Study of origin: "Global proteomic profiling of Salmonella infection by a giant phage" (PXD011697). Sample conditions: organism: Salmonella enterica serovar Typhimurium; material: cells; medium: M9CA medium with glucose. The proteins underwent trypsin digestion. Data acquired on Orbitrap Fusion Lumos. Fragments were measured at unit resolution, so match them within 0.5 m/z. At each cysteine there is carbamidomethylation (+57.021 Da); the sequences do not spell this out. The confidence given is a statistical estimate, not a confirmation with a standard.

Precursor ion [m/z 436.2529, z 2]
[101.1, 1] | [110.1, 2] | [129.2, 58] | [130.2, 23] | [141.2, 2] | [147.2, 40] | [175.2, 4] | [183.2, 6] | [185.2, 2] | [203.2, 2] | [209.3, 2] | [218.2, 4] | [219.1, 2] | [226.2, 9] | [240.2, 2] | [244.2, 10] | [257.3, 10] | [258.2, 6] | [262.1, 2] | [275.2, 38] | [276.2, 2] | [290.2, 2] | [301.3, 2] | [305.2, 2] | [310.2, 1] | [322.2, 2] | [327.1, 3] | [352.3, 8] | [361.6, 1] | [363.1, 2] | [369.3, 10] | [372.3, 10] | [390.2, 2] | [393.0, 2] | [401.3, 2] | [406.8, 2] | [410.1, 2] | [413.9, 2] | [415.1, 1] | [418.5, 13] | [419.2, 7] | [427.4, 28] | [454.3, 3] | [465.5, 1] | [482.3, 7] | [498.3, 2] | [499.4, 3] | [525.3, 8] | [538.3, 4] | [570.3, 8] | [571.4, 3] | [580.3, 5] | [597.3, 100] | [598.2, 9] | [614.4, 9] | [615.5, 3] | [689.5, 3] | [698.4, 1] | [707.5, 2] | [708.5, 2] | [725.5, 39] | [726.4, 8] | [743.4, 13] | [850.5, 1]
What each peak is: 147.2 [y1], 275.2 [y2], 390.2 [y3], 743.4 [y6], 129.2 [b2], 482.3 [b5], 597.3 [b6], 725.5 [b7], 580.3 [b6-NH3], 707.5 [b7-H2O], 708.5 [b7-NH3], 454.3 [a5], 257.3 [b3 or y2-H2O], 372.3 [y6 2+ or y3-H2O], 427.4 [p-H2O 2+], 598.2 [b6 isotope], 726.4 [b7 isotope]
Putative IDs:
#1 GAQPKDKK | 90%
Modified residues: none | Formula: C37H66N12O12 | Calculated mass: 870.4923 Da | Precursor mass error: -1.2 ppm | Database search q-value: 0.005 | Order not fixed by the main ion series: G1-A2, Q3-K5